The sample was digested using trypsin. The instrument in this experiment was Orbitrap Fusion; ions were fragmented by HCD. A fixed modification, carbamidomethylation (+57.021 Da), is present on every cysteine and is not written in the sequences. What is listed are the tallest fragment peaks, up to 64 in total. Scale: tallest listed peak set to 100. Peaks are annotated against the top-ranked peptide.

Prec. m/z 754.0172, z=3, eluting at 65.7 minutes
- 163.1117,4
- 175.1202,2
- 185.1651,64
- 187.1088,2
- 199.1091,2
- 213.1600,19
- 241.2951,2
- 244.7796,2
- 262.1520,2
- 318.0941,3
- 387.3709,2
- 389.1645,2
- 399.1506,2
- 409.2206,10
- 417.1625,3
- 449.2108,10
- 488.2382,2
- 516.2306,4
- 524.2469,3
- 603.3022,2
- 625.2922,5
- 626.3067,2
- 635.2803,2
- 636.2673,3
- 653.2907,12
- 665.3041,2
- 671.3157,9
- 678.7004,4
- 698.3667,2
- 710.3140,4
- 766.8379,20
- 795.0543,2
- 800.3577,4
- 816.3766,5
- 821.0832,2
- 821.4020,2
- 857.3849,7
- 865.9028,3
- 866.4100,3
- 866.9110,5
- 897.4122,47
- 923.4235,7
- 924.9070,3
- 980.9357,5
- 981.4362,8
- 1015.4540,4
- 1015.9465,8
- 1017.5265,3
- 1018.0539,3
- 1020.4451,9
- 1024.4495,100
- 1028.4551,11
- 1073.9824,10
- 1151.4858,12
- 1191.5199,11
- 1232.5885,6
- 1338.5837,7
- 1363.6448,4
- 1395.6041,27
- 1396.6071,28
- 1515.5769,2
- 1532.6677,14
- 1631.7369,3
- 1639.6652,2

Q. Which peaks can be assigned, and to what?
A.
175.1202  y1 +R
262.1520  y2 +S
409.2206  y3 +F
524.2469  y4 +D
671.3157  y5 +F
800.3577  y6 +E
897.4122  y7 +P
449.2108  y7^2+
1028.4551  y8 +M
1191.5199  y9 +Y
1338.5837  y10 +F
1395.6041  y11 +G
1532.6677  y12 +H
766.8379  y12^2+
1631.7369  y13 +V
816.3766  y13^2+
865.9028  y14^2+ +V
923.4235  y15^2+ +D
980.9357  y16^2+ +N[Deamidated]
1024.4495  y17^2+ +S
1073.9824  y18^2+ +V
213.1600  b2 +LV
1232.5885  b11
1363.6448  b12 +M
857.3849  y14-NH3^2+
1015.4540  y17-H2O^2+
1015.9465  y17-NH3^2+
185.1651  a2
187.1088  int. VS
318.0941  int. SN[Deamidated]D
417.1625  int. VSN[Deamidated]D
636.2673  int. PEFDF
866.4100  y14^2+ isotope
866.9110  y14^2+ 2nd isotope
981.4362  y16^2+ isotope
1396.6071  y11 isotope

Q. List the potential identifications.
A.
  LVSN[Deamidated]DVVHGFYMPEFDFSR [very high, 99%]

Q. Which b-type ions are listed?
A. b2, b11 and b12.

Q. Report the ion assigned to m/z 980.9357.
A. It is y16^2+ at m/z 980.9357: the last 16 residues (NDVVHGFYMPEFDFSR), charge 2+.